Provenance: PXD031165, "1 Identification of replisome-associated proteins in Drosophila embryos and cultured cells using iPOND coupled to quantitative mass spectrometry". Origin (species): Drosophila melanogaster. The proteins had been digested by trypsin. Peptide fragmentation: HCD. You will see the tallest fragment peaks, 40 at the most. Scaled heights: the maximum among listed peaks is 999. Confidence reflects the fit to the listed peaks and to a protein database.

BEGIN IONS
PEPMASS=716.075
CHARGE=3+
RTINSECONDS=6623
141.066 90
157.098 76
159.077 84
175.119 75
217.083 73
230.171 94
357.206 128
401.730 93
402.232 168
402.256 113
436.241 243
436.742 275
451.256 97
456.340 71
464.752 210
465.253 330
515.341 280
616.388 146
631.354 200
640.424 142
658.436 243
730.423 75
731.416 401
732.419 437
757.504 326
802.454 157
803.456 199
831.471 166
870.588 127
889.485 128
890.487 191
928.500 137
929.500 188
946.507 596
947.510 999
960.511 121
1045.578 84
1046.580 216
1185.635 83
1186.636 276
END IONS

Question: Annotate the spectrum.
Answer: y1 175.119, cleaved tag 230.171, b2 456.340, y5 631.354, b4-H2O 640.424, b4 658.436, y6 730.423, b5 757.504, y7 831.471, b6 870.588, y8 960.511

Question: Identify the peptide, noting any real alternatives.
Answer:
- (+229.16)-LLTTVIANMETVLQQSR [firm]

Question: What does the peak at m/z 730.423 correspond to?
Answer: m/z 730.423 is assigned as y6, that is, the last 6 residues (VLQQSR), charge 1+.